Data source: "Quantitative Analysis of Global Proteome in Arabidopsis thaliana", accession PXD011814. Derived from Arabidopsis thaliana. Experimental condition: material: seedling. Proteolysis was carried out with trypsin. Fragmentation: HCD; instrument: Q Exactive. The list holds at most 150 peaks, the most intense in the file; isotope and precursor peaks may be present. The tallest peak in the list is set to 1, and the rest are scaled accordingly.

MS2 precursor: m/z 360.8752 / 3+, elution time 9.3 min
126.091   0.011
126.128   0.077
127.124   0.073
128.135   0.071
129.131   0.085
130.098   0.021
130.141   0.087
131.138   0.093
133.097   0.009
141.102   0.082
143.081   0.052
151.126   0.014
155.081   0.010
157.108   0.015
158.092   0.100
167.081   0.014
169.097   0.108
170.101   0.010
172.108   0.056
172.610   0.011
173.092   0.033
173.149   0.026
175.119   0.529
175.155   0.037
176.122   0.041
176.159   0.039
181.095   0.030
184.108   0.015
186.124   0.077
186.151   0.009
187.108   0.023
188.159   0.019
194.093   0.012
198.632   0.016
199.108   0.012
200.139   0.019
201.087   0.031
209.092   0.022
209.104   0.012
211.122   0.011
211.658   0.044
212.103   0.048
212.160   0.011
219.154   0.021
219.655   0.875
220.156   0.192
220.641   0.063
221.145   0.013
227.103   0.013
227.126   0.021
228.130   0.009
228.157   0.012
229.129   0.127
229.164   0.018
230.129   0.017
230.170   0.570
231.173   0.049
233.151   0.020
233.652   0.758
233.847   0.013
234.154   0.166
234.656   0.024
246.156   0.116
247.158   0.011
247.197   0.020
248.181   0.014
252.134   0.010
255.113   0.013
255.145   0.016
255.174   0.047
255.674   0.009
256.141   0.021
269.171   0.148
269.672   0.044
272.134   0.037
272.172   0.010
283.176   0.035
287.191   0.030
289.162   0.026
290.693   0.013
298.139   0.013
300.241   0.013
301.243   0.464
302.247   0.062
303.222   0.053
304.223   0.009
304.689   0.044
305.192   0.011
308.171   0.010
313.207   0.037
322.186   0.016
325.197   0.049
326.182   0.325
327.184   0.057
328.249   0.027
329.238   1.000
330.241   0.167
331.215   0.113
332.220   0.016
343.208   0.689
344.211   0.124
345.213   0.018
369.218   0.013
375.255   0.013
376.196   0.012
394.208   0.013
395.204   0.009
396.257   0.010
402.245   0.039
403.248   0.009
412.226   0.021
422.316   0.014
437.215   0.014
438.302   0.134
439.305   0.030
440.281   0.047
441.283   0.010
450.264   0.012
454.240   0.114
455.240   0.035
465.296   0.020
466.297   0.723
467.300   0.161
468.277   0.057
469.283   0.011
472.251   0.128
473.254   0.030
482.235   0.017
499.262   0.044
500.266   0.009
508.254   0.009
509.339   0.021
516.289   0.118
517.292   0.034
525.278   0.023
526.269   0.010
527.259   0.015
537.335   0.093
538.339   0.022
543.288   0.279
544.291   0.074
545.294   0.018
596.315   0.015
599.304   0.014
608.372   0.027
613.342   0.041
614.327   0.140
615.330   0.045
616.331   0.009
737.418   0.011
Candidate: [TMT6plex]-THPNINR [90%]
PTMs: a TMT 6/10/11-plex tag on the N-terminus | Theoretical neutral mass: 1079.6039 Da | Backbone bonds with an ion: 6 of 6 | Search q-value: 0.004 | Precursor neutral mass: 1079.604 Da | Order not fixed by the main ion series: none
Annotated peaks: 175.119 (y_1) | 289.162 (y_2) | 402.245 (y_3) | 516.289 (y_4) | 613.342 (y_5) | 331.215 (b_1) | 468.277 (b_2) | 157.108 (y_1-H2O) | 158.092 (y_1-NH3) | 272.134 (y_2-NH3) | 499.262 (y_4-NH3) | 596.315 (y_5-NH3) | 450.264 (b_2-H2O) | 303.222 (a_1) | 440.281 (a_2) | 537.335 (a_3) | 230.170 (intact tag) | 126.128 (reporter) | 127.124 (reporter) | 128.135 (reporter) | 129.131 (reporter) | 130.141 (reporter) | 131.138 (reporter) | 176.122 (y_1 iso1) | 231.173 (intact tag iso1) | 304.223 (a_1 iso1) | 332.220 (b_1 iso1) | 403.248 (y_3 iso1) | 441.283 (a_2 iso1) | 469.283 (b_2 iso1) | 500.266 (y_4-NH3 iso1) | 517.292 (y_4 iso1) | 538.339 (a_3 iso1)